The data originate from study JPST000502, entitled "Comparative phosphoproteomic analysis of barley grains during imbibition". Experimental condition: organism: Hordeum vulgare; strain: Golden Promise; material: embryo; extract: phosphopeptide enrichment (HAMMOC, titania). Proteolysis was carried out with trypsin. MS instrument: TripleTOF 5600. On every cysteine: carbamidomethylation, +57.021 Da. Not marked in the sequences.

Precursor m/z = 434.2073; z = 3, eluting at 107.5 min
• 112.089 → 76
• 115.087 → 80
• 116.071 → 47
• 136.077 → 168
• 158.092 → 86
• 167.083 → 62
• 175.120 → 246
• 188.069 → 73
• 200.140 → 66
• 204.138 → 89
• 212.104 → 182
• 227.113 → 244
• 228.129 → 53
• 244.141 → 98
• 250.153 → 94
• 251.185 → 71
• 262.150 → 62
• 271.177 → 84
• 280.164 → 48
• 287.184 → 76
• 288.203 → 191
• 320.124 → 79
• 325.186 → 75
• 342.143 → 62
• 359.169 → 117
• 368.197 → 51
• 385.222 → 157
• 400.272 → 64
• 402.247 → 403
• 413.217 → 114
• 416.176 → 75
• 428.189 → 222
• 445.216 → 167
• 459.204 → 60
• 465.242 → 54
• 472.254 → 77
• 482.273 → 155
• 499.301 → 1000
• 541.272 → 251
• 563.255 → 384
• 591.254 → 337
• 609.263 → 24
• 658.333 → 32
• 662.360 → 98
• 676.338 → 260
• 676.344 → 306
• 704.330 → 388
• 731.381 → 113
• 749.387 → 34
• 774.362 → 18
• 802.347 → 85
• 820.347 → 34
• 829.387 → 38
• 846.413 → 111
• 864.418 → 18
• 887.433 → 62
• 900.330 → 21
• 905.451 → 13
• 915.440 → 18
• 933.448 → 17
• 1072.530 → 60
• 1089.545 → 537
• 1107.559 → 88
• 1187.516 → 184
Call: ISRDS(ph)YPNLR
Chance of being right: 0.80
Runners-up: IS(ph)RDSYPNLR (0.15)
Neutral mass: 1299.600 Da
Annotation for the first candidate:
• 112.089 → 76 (R-NH3 immonium)
• 115.087 → 80 (unassigned)
• 116.071 → 47 (unassigned)
• 136.077 → 168 (Y immonium)
• 158.092 → 86 (y1-NH3)
• 167.083 → 62 (unassigned)
• 175.120 → 246 (y1)
• 188.069 → 73 (unassigned)
• 200.140 → 66 (unassigned)
• 204.138 → 89 (unassigned)
• 212.104 → 182 (int. PN)
• 227.113 → 244 (unassigned)
• 228.129 → 53 (unassigned)
• 244.141 → 98 (int. SR)
• 250.153 → 94 (y4++)
• 251.185 → 71 (unassigned)
• 262.150 → 62 (unassigned)
• 271.177 → 84 (y2-NH3)
• 280.164 → 48 (unassigned)
• 287.184 → 76 (unassigned)
• 288.203 → 191 (y2)
• 320.124 → 79 (b5++)
• 325.186 → 75 (int. PNL)
• 342.143 → 62 (unassigned)
• 359.169 → 117 (int. SRD)
• 368.197 → 51 (unassigned)
• 385.222 → 157 (y3-NH3)
• 400.272 → 64 (unassigned)
• 402.247 → 403 (y3)
• 413.217 → 114 (unassigned)
• 416.176 → 75 (unassigned)
• 428.189 → 222 (unassigned)
• 445.216 → 167 (unassigned)
• 459.204 → 60 (unassigned)
• 465.242 → 54 (unassigned)
• 472.254 → 77 (b4)
• 482.273 → 155 (y4-NH3)
• 499.301 → 1000 (y4)
• 541.272 → 251 (b5-H3PO4)
• 563.255 → 384 (unassigned)
• 591.254 → 337 (unassigned)
• 609.263 → 24 (unassigned)
• 658.333 → 32 (unassigned)
• 662.360 → 98 (y5)
• 676.338 → 260 (unassigned)
• 676.344 → 306 (unassigned)
• 704.330 → 388 (b6-H3PO4)
• 731.381 → 113 (y6-H3PO4)
• 749.387 → 34 (unassigned)
• 774.362 → 18 (unassigned)
• 802.347 → 85 (unassigned)
• 820.347 → 34 (unassigned)
• 829.387 → 38 (unassigned)
• 846.413 → 111 (y7-H3PO4)
• 864.418 → 18 (unassigned)
• 887.433 → 62 (unassigned)
• 900.330 → 21 (unassigned)
• 905.451 → 13 (unassigned)
• 915.440 → 18 (b8-H3PO4)
• 933.448 → 17 (unassigned)
• 1072.530 → 60 (unassigned)
• 1089.545 → 537 (y9-H3PO4)
• 1107.559 → 88 (unassigned)
• 1187.516 → 184 (y9)